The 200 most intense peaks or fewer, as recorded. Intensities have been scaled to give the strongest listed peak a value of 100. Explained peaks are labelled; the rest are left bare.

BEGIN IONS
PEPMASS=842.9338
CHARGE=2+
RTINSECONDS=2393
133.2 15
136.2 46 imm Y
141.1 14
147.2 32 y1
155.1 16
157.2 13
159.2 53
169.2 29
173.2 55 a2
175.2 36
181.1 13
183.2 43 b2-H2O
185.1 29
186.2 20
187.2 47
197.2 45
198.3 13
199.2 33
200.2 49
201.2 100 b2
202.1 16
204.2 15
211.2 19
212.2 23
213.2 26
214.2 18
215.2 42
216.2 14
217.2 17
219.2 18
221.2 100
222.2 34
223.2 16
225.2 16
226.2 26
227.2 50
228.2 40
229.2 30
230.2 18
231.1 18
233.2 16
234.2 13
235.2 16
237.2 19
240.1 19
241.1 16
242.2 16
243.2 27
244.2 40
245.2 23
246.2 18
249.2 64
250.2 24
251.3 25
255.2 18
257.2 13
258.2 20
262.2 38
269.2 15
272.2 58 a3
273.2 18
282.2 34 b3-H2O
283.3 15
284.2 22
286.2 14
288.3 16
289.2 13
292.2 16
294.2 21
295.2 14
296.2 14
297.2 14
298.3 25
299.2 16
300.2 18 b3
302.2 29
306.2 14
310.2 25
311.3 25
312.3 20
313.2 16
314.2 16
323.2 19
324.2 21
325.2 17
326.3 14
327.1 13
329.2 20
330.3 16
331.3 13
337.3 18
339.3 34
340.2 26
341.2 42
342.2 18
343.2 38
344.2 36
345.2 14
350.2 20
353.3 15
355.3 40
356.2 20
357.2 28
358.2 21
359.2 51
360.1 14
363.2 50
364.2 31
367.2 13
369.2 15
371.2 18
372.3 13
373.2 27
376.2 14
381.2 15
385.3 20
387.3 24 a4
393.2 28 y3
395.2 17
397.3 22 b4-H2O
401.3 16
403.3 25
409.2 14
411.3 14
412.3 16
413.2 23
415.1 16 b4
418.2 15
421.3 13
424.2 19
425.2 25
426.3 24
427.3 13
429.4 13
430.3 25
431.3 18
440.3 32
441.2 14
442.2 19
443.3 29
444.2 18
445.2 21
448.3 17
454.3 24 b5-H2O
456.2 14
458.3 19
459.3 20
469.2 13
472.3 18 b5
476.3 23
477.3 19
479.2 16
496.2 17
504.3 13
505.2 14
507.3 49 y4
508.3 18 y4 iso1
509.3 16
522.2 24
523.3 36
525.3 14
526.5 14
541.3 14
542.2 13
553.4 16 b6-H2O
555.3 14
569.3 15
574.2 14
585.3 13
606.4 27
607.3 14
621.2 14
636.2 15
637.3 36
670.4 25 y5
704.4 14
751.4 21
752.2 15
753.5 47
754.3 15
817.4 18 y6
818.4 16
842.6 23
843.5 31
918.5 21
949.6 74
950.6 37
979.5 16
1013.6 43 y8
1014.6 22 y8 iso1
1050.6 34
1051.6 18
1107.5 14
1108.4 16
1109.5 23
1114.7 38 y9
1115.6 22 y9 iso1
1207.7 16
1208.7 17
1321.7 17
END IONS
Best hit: ISVDGVTPVFYNM[+15.9949]VK (prob. 99%)
Mass error: -0.7 ppm
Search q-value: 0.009

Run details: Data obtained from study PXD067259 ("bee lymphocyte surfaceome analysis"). The sample comes from Apis mellifera. Sample details: material: hemocytes; extract: cell-surface tryptic shaving peptides. Digestion: trypsin. Recorded with HCD fragmentation (instrument: Orbitrap Exploris 240). The fragment scans are low resolution (about ±0.5 m/z).